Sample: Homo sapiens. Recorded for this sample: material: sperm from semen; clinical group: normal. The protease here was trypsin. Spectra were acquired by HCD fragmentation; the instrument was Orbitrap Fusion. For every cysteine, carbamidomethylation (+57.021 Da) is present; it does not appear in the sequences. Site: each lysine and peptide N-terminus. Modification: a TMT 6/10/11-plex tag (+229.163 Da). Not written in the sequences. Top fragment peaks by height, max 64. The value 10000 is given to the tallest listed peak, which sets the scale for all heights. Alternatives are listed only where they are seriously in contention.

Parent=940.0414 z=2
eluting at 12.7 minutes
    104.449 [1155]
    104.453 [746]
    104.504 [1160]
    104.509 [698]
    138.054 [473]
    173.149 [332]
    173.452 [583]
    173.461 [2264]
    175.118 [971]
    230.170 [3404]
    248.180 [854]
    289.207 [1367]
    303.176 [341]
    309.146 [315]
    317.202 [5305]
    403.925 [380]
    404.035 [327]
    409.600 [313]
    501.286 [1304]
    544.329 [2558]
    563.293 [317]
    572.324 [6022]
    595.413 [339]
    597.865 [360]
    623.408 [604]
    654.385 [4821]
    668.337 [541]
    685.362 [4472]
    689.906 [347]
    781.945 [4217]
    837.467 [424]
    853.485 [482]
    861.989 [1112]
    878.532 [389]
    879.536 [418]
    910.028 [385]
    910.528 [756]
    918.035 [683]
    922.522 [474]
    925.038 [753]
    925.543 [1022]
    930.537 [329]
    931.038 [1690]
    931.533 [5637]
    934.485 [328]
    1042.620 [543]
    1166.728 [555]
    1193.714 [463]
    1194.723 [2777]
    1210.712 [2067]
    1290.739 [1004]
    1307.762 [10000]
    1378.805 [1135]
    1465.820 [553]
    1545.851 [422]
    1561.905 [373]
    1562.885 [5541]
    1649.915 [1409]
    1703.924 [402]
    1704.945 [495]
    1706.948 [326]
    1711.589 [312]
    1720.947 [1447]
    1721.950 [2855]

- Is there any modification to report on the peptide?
  None.

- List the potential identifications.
  * SPSAPPAKPPSTQR (99%)

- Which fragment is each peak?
  175.118  y1
230.170  intact tag
289.207  a1
303.176  y2
317.202  b1
501.286  b3
544.329  a4
572.324  b4
597.865  b8(2+)
623.408  internal PPAK
654.385  y10(2+)
668.337  y6-NH3
685.362  y6
689.906  y11(2+)
781.945  y13(2+)
837.467  b7
931.038  precursor-H2O(2+)
931.533  precursor-NH3(2+)
1042.620  y7
1166.728  a8
1194.723  b8
1210.712  y9
1290.739  y10-NH3
1307.762  y10
1378.805  y11
1465.820  y12
1545.851  y13-NH3
1562.885  y13

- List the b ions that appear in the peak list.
  b1, b3, b4, b7 and b8.

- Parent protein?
  A-kinase anchor protein 4 (AKAP4, Q5JQC9), residues 190 to 203.

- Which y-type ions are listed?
  y1, y2, y6, y7, y9, y10, y11, y12 and y13.